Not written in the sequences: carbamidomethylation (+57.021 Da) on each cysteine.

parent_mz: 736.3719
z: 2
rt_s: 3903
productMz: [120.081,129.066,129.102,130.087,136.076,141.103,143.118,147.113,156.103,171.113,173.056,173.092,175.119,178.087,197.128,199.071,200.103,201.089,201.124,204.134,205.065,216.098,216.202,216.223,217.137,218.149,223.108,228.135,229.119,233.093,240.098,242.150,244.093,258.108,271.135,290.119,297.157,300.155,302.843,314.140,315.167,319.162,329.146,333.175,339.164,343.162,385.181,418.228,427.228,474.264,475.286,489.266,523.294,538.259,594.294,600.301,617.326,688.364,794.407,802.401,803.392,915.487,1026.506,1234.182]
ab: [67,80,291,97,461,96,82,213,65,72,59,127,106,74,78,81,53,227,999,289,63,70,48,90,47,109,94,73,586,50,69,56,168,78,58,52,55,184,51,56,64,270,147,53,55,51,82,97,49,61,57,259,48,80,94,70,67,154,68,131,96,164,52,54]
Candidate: DIAEQLNAQAVN(+0.98)GK (confidence 99%)
Modified residues: deamidation on N12
Backbone bonds with an ion: 11 of 13
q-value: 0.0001
Protein's organism: Proteus mirabilis
Order taken from the database: D1-I2, E4-Q5
Peak annotations:
147.11: y1+
204.13: y2+
319.16: y3+
418.23: y4+
489.27: y5+
617.33: y6+
688.36: y7+
802.40: y8+
915.49: y9+
229.12: b2+
300.16: b3+
129.10: y1-H2O+
130.09: y1-NH3+
600.30: y6-NH3+
201.12: a2+
143.12: AV-CO internal
171.11: AV internal
173.06: N(+0.98)G internal
173.09: AE-CO internal
200.10: AQ internal
201.09: AE internal
228.14: LN internal
240.10: EQ-H2O internal
242.15: QL internal
258.11: EQ internal
329.15: AEQ internal
343.16: AVN(+0.98)G internal
385.18: NAQA internal
427.23: QLNA internal

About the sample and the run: The study covers Candida albicans and Proteus mirabilis HI4320. The sample: strain: HI4320; medium: KBM cell culture medium; treatment: none (unconditioned medium); time: 5 h. The peptides result from digestion with trypsin. Source instrument: Q Exactive HF.